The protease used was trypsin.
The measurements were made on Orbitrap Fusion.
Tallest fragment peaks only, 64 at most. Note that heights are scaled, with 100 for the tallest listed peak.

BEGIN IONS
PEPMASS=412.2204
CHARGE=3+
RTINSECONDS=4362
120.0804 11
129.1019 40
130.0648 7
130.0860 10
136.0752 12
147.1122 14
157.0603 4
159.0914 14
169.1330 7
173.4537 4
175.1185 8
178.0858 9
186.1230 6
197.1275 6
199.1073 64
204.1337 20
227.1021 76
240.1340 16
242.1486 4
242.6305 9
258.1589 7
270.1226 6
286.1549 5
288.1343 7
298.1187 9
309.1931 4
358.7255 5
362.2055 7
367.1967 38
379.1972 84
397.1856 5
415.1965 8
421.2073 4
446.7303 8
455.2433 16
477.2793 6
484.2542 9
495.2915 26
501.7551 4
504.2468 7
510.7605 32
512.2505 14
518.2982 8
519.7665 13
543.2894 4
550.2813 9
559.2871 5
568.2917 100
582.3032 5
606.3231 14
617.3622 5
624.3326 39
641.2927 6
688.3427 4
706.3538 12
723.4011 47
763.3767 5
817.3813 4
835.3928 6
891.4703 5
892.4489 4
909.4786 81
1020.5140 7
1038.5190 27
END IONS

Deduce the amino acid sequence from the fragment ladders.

The precursor has m/z 412.2204 and charge 3+, which gives a neutral mass of 1233.639 Da.

y fragments, read from the C-terminus, starting with one water and one proton (19.018):
y1 147.1122: +128.0944 = K
y2 204.1337: +57.0215 = G
y3 367.1967: +163.0630 = Y
y4 495.2915: +128.0948 = K
y5 624.3326: +129.0411 = E
y6 723.4011: +99.0685 = V
y7 909.4786: +186.0775 = W
y8 1038.5190: +129.0404 = E
Going from the last y ion to the whole peptide (MH+): 196.13 = a mass that would fit P + V

b ladder (N-terminus first), start = proton (1.007):
b2 197.1275: +196.1202 = a mass that would fit P + V
b4 512.2505: +315.1230 = a mass that would fit E + W

Reading, N- to C-terminus: <196.1202>EWVEKYGK (unresolved stretches are given as masses).

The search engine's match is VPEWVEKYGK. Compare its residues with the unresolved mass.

VP weighs 196.121, for the gap of 196.1202.
Whole peptide: calculated 1233.639 Da, measured 1233.639.

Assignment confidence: 99%
Peaks accounted for: y9++ = 568.2917 | y9+++ = 379.1972 | y7+ = 909.4786 | internal PE = 227.1021 | internal PE-CO = 199.1073 | y6+ = 723.4011 | y1-H2O+ = 129.1019 | y5+ = 624.3326 | y3+ = 367.1967 | y8-H2O++ = 510.7605 | y8+ = 1038.5190 | y4+ = 495.2915 | y2+ = 204.1337 | y7++ = 455.2433 | b4+ = 512.2505 | y1+ = 147.1122 | y5-H2O+ = 606.3231 | immonium W = 159.0914 | y8++ = 519.7665 | immonium Y = 136.0752 | y1-NH3+ = 130.0860 | a4+ = 484.2542 | y7-NH3++ = 446.7303 | internal EWV = 415.1965 | y8-H2O+ = 1020.5140 | a2+ = 169.1330 | y6++ = 362.2055 | internal WV-CO = 258.1589 | y2-H2O+ = 186.1230 | internal PEWVE = 641.2927 | b2+ = 197.1275 | y4-H2O+ = 477.2793 | internal EWV-H2O = 397.1856 | internal WV = 286.1549 | y7-H2O+ = 891.4703 | y9-H2O++ = 559.2871 | y7-NH3+ = 892.4489 | internal EKY = 421.2073 | internal WVEK = 543.2894